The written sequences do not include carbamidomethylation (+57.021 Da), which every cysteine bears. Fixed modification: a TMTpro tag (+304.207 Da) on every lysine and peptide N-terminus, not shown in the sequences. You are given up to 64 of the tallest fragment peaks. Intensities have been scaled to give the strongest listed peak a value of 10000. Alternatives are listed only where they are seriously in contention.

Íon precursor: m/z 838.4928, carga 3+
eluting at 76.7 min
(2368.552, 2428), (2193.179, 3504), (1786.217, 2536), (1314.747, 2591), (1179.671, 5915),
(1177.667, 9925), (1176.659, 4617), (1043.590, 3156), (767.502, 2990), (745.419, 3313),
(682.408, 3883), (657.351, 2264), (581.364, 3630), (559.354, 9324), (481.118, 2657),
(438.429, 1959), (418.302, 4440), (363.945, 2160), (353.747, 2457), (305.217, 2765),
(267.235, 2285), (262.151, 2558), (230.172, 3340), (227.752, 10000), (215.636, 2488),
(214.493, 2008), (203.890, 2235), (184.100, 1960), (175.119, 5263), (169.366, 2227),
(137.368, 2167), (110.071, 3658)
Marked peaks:
559.354 y5
175.119 y1
418.302 b1
682.408 b3
581.364 b2
745.419 y7
1043.590 y10
305.217 whole tag
262.151 y2
657.351 y6-NH3
Interpretation: LYTLQDKAQVADVVVSR
Certainty: 99%
Runners-up: none in contention
Modifications: only the fixed ones
Formula: C100[13C]14H191N25[15N]4O33
Monoisotopic mass: 2512.4510 Da
Precursor mass error: +2.2 ppm
Cleavages seen: 8 of 16
Organism: Homo sapiens
Measured neutral mass: 2512.457 Da

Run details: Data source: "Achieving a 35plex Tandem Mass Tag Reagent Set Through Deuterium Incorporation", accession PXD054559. Biological source: Homo sapiens. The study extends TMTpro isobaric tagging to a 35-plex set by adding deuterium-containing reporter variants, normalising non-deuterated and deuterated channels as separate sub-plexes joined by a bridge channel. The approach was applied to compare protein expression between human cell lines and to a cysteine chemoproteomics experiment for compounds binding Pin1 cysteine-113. Experimental condition: material: cells. The digesting enzyme was trypsin. Fragmentation by HCD.